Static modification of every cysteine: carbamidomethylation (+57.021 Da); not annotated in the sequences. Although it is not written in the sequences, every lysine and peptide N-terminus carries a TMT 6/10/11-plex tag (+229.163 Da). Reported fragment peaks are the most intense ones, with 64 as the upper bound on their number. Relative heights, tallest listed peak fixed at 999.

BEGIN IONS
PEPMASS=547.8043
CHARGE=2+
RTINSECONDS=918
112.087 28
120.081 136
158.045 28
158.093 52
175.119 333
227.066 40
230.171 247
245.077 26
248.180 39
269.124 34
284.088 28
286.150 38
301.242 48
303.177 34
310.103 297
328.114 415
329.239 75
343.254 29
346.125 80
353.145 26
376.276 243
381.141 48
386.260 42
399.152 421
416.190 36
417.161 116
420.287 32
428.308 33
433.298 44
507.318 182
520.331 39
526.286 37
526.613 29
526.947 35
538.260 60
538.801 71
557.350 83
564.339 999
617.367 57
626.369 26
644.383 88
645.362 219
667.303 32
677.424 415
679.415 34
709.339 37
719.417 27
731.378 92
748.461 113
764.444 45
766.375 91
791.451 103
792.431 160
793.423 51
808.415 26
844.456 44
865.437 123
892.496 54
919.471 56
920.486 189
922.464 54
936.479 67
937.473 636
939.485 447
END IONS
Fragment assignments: 112.087 immonium R-NH3; 120.081 immonium F; 158.093 y1-NH3; 175.119 y1; 230.171 tag ion; 286.150 y2-NH3; 303.177 y2; 386.260 b2; 538.801 p-H2O 2+; 617.367 a4; 645.362 b4; 709.339 y5; 792.431 b5; 808.415 y6; 892.496 a6; 920.486 b6
Proposed peptide: GVCVFQR 95%
Modifications: only the fixed ones | Elemental formula: C45[13C]4H80N13[15N]O12S | Monoisotopic mass: 1093.5905 Da | Mass error: +3.2 ppm | Share of listed intensity explained: 22% | Organism: Chlamydomonas reinhardtii | Stretches of unproven order: C3-V4

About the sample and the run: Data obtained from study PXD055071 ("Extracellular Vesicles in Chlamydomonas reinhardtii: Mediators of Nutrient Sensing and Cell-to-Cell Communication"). The material is from Chlamydomonas reinhardtii. Cells grown in TAP or nitrogen-free TAP under continuous light at 25 °C; extracellular vesicles isolated from culture medium and proteins analysed by LC-MS/MS on an Orbitrap Fusion. Recorded for this sample: material: extracellular vesicles from culture medium. Protease: trypsin. MS instrument: Orbitrap Fusion | fragmentation: HCD.